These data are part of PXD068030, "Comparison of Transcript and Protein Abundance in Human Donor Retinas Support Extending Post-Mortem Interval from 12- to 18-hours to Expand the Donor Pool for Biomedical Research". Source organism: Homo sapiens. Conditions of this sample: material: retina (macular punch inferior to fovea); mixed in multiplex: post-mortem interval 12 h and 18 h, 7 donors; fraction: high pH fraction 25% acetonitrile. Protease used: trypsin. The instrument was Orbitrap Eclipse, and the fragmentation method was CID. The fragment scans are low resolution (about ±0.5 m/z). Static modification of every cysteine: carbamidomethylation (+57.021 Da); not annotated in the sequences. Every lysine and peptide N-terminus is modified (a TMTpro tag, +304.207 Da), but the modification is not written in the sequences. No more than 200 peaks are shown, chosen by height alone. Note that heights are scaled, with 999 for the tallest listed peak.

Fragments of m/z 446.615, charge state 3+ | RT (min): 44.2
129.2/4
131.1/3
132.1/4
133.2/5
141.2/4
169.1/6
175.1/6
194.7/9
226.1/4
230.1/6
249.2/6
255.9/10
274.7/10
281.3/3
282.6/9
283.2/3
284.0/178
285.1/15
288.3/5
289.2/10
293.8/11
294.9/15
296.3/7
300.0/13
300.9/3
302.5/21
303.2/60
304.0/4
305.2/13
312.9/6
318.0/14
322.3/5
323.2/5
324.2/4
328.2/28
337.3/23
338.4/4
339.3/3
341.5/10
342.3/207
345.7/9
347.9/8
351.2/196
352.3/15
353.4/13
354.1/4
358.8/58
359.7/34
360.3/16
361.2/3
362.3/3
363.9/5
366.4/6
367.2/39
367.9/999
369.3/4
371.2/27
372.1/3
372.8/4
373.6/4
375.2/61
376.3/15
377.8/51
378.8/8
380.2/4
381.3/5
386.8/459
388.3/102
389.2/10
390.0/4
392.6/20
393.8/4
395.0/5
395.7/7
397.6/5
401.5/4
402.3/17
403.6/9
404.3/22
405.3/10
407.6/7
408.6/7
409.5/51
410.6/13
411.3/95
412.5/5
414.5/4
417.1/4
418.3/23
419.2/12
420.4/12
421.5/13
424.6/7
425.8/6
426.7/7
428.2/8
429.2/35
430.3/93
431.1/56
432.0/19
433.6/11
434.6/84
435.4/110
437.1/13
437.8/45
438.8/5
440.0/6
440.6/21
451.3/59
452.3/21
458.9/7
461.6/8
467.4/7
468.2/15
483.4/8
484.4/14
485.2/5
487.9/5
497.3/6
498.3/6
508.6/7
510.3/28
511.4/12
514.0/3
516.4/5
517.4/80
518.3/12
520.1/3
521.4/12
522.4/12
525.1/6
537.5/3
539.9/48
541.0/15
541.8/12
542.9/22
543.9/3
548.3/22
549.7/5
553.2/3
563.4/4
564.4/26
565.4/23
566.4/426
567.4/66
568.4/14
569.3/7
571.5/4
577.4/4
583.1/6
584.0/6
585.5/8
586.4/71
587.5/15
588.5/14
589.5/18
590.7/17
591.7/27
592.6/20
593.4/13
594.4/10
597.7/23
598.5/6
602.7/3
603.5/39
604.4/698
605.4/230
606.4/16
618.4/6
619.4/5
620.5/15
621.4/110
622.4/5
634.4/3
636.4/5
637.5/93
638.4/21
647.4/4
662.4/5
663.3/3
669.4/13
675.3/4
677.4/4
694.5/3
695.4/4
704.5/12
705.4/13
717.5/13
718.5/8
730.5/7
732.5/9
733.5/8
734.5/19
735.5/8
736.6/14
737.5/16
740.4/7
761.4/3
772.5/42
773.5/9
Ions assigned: 367.9 y4(2+), 604.4 b3, 386.8 b5(2+), 566.4 y2, 605.4 b3 isotope, 342.3 b4-H2O(2+), 351.2 b4(2+), 284.0 y2(2+), 435.4 b6-H2O(2+), 411.3 y5(2+), 637.5 y3, 517.4 b2, 586.4 b3-H2O, 567.4 y2 isotope, 451.3 y1, 772.5 b5, 404.3 b1, 548.3 y2-H2O, 638.4 y3 isotope, 452.3 y1 isotope, 587.5 b3-H2O isotope, 518.3 b2 isotope, 773.5 b5 isotope
Best match: VLSPADK
Match confidence: very high, 99%
Runners-up: -
Chemical formula: C48[13C]14H106N10[15N]4O17; Theoretical neutral mass: 1336.8211 Da; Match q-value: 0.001; Protein: Hemoglobin subunit alpha (HBA1, P69905); Taxon: Homo sapiens